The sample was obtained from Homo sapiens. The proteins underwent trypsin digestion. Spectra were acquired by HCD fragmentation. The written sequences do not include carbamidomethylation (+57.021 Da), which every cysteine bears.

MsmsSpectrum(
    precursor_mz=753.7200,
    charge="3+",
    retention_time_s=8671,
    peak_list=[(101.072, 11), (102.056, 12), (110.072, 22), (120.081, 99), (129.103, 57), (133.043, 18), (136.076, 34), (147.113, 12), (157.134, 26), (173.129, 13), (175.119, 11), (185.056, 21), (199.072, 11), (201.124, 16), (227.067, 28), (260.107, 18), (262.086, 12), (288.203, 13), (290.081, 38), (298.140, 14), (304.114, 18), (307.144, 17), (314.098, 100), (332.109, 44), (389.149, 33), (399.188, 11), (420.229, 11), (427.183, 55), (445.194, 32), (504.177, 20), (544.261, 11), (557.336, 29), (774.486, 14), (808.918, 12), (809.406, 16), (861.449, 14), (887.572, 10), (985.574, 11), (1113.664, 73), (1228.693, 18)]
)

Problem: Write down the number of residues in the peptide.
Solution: 19 residues.

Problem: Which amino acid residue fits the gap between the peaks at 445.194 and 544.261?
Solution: The spacing of 99.067 matches valine (V), whose residue mass is 99.068.

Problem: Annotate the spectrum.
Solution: 314.10 b3-H2O, 1113.66 y9, 129.10 y1-H2O, 427.18 b4-H2O, 332.11 b3, 290.08 int. CE, 389.15 int. VCE, 445.19 b4, 557.34 y9++, 227.07 b2-H2O, 504.18 int. CEVD, 260.11 int. VC, 1228.69 y10, 133.04 immonium C(cam), 304.11 a3, 201.12 int. SL, 774.49 y6, 173.13 int. SL-CO, 147.11 y1, 102.06 a1, 262.09 int. CE-CO, 808.92 y13++, 544.26 b5, 887.57 y7

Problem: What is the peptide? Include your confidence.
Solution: [+42.0106]-SDSLVVCEVDPELTEKLRK, 99%

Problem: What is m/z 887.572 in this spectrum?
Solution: It is y7 at m/z 887.572: the last 7 residues (LTEKLRK), charge 1+.

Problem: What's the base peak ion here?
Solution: m/z 314.098 represents b3-H2O, namely the first 3 residues (SDS), charge 1+ after loss of water.

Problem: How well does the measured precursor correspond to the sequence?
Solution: m/z (calc) = 753.7227; error = -3.6 ppm.